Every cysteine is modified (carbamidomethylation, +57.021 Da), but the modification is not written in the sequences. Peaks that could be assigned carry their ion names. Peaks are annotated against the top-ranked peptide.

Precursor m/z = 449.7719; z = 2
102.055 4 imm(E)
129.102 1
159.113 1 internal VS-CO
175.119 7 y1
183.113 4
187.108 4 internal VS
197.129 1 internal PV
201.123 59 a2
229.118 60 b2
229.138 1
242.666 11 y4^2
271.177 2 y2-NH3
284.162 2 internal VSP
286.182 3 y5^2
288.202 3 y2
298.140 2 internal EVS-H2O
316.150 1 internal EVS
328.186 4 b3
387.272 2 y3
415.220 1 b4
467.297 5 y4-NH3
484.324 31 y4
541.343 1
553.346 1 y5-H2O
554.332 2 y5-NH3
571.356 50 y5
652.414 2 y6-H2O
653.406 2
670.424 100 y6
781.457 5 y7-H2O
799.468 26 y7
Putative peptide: VEVSPVLR (confidence 0.99)
Mods: none
Calculated monoisotopic mass: 897.5284 Da
Mass error: +1.0 ppm
Intensity explained: 98%
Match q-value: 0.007
Precursor neutral mass: 897.529 Da

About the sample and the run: Recorded for this sample: run type: standard; material: synthetic tryptic peptide pool. Acquisition: HCD on Orbitrap Fusion ETD. The peptides are synthetic standards.